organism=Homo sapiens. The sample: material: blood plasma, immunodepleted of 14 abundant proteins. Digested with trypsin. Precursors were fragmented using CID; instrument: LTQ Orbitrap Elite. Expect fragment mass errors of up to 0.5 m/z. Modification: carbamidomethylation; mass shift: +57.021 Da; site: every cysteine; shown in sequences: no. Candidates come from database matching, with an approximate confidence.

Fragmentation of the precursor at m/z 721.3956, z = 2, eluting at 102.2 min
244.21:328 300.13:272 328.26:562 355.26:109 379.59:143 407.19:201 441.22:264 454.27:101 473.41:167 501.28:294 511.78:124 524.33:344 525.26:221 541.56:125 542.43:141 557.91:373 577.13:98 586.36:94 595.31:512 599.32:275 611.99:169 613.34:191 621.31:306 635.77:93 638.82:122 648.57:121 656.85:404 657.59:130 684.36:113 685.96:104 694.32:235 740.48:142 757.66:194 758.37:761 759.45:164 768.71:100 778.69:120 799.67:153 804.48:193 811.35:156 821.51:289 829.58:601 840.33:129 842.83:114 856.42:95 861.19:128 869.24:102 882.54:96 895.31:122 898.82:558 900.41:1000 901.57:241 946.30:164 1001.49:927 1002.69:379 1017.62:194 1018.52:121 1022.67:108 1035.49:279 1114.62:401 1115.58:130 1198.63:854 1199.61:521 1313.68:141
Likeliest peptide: (fo)-WILTAAHTLYPK (confidence 70%); else (fo)-WILTAAHTIYPK (confidence 15%)
Observed mass: 1440.777 Da
Matched peaks (first sequence): 244.21 y2; 407.19 y3; 621.31 y5; 758.37 y6; 829.58 y7; 900.41 y8; 1001.49 y9; 501.28 y9 2+; 1114.62 y10; 557.91 y10 2+; 328.26 b2; 441.22 b3; 542.43 b4; 613.34 b5; 684.36 b6; 821.51 b7; 1035.49 b9; 1198.63 b10; 524.33 b4-H2O; 595.31 b5-H2O; 1017.62 b9-H2O; 300.13 a2; 759.45 y6 iso1; 901.57 y8 iso1; 1018.52 b9-H2O iso1; 1115.58 y10 iso1; 1199.61 b10 iso1